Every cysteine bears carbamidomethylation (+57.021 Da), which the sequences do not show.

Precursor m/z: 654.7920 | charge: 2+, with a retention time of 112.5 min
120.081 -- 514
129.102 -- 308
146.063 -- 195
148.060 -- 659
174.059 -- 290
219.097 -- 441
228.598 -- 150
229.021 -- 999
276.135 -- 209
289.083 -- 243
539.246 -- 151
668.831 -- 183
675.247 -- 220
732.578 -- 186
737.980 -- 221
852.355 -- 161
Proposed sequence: (ac)-MDFQQLADVAE
Confidence: 90%
Close rivals: nothing close
Mods: acetylation on the N-terminus
Molecular formula: C56H85N13O21S
Calculated monoisotopic mass: 1307.5704 Da
Error: -0.7 ppm
Explained intensity: 54%
Bond coverage: 4 of 10
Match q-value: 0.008
Protein match: Maturin (MTURN, Q8N3F0)
Residues: 1-11
Stretches of unproven order: F3-V9
Peaks accounted for: {"imm F": 120.081, "a1": 146.063, "y1": 148.060, "b1": 174.059, "y2": 219.097, "internal-FQ": 276.135, "b2": 289.083, "b5-NH3": 675.247}

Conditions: The sample originates from Homo sapiens. Sample conditions: material: frontal cortex; clinical group: Alzheimer's disease. The proteins had been digested by Lys-N. Fragmentation: HCD; instrument: Orbitrap Eclipse.